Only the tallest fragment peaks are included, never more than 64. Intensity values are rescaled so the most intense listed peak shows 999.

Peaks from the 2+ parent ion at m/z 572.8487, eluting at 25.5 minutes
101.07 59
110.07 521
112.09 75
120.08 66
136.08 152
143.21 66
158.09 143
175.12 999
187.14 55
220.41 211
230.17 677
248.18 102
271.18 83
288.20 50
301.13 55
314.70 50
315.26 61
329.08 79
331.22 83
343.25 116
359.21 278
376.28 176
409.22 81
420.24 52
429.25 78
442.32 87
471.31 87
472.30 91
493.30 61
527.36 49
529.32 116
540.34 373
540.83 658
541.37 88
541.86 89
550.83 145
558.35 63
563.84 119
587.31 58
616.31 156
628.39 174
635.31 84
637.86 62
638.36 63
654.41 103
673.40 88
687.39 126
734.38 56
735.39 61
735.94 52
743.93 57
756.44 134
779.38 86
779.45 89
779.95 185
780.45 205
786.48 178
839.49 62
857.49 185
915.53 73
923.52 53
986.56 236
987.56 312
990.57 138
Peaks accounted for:
Q immonium	101.07
R-NH3 immonium	112.09
y1-NH3	158.09
y1	175.12
cleaved tag	230.17
y2-NH3	271.18
y2	288.20
a1	331.22
b1	359.21
b2	472.30
b3	529.32
p-H2O^2	563.84
b4	628.39
y6	673.40
b5	756.44
y7	786.48
b6-H2O	839.49
b6	857.49
First choice: [TMT6plex]-EIGVQTIR (0.99)
Molecular formula: C47[13C]4H90N13[15N]O15; Calculated monoisotopic mass: 1143.6815 Da; Error: +1.2 ppm; Matched intensity: 38%; Bonds covered: 7 of 7; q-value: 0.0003; Species: Oceanidesulfovibrio marinus; Order not fixed by the main ion series: none

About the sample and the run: In terms of species, the sample is from Oceanidesulfovibrio marinus. Recorded for this sample: run type: fraction series; strain: CS1; material: cells. Cleavage enzyme: trypsin. Fragment spectra were generated by HCD and measured on Q Exactive Plus.